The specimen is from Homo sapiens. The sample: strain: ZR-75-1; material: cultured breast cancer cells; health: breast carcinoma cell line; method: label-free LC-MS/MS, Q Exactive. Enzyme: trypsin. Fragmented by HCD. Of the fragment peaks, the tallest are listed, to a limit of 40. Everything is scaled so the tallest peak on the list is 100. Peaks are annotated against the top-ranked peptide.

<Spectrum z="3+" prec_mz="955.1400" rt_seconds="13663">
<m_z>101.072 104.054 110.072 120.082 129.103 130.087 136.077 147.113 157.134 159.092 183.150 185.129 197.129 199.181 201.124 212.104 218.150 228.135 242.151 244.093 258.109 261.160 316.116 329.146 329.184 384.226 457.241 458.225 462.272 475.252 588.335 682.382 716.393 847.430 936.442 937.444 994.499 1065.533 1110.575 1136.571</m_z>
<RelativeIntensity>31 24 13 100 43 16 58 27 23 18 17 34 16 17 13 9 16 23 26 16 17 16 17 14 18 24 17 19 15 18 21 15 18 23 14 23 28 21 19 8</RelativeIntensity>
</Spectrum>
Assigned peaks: 147.11 = y1, 218.15 = y2, 475.25 = y4, 588.34 = y5, 716.39 = y6, 847.43 = y7, 994.50 = y8, 1065.53 = y9, 1136.57 = y10, 185.13 = b2, 384.23 = b4, 682.38 = b7, 1110.58 = b11, 129.10 = y1-H2O, 130.09 = y1-NH3, 201.12 = y2-NH3, 329.18 = y3-H2O, 457.24 = y4-H2O, 458.23 = y4-NH3, 157.13 = a2, 242.15 = int QL, 244.09 = int DQ, 258.11 = int QE, 316.12 = int EAD, 329.15 = int QEA, 101.07 = imm Q, 104.05 = imm M, 120.08 = imm F
Sequences that fit: {"IAAQLQGIEADMLDQEAAFMQIQEAK selected as M+1": "90%"}
PTMs: none
Theoretical neutral mass: 2861.3939 Da
Backbone bonds with an ion: 13 of 25
Source protein: Golgin subfamily A member 3 (GOLGA3, Q08378)
Residues: 638-663
Stretches of unproven order: I1-A2, A3-Q4, L5-G7, I8-D11, M12-E16, Q23-E24